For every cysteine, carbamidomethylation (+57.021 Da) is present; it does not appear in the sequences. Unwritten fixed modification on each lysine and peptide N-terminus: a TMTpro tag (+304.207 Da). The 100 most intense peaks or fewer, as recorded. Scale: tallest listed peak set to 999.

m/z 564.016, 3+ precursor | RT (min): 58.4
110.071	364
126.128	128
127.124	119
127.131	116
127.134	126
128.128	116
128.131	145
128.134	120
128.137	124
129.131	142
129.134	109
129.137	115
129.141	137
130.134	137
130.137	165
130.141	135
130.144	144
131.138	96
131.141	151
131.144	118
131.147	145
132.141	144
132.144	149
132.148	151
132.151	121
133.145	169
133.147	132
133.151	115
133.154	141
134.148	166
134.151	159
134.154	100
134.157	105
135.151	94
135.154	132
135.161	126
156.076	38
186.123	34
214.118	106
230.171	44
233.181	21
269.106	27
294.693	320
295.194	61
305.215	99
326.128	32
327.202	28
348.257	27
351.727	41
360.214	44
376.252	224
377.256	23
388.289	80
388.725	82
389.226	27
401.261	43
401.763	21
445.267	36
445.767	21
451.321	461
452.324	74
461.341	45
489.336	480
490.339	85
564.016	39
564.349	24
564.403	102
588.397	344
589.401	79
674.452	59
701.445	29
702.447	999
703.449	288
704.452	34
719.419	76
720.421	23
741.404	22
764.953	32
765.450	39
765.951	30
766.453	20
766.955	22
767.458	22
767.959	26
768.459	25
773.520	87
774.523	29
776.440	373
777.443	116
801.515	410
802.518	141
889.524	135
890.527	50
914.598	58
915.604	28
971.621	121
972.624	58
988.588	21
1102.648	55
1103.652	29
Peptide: AIVNVIGMHK
Chance of being right: 99%
Modifications: only the fixed ones
Source protein: Splicing factor 3B subunit 1 (SF3B1, O75533)
Protein positions: 999-1008
Precursor neutral mass: 1689.026 Da
Peak labels:
451.321,y1 +K
294.693,y2(2+) +H
719.419,y3 +M
360.214,y3(2+)
776.440,y4 +G
388.725,y4(2+)
889.524,y5 +I
445.267,y5(2+)
988.588,y6 +V
376.252,b1 +A
489.336,b2 +I
702.447,b4 +VN
801.515,b5 +V
914.598,b6 +I
971.621,b7 +G
348.257,a1
461.341,a2
674.452,a4
773.520,a5
564.016,parent(3+)
186.123,int VN-CO
214.118,int VN
269.106,int MH
326.128,int GMH
327.202,int IVN
110.071,imm. H
305.215,intact tag
126.128,reporter ion
127.124,reporter ion
127.131,reporter ion
127.134,reporter ion
128.128,reporter ion
128.131,reporter ion
128.134,reporter ion
128.137,reporter ion
129.131,reporter ion
129.134,reporter ion
129.137,reporter ion
129.141,reporter ion
130.134,reporter ion
130.137,reporter ion
130.141,reporter ion
130.144,reporter ion
131.138,reporter ion
131.141,reporter ion
131.144,reporter ion
131.147,reporter ion
132.141,reporter ion
132.144,reporter ion
132.148,reporter ion
132.151,reporter ion
133.145,reporter ion
133.147,reporter ion
133.151,reporter ion
133.154,reporter ion
134.148,reporter ion
134.151,reporter ion
134.154,reporter ion
134.157,reporter ion
135.151,reporter ion
135.154,reporter ion
135.161,reporter ion
295.194,y2(2+) M+1
377.256,b1 M+1
389.226,y4(2+) M+1
445.767,y5(2+) M+1
452.324,y1 M+1
490.339,b2 M+1
564.349,parent(3+) M+1
703.449,b4 M+1
704.452,b4 M+2
720.421,y3 M+1
774.523,a5 M+1
777.443,y4 M+1
802.518,b5 M+1
890.527,y5 M+1
915.604,b6 M+1
972.624,b7 M+1

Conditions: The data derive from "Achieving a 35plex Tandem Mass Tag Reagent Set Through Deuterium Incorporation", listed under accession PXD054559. The biological source of the sample is Homo sapiens. The sample: material: cells. Protease used: trypsin. Precursor fragmentation: HCD.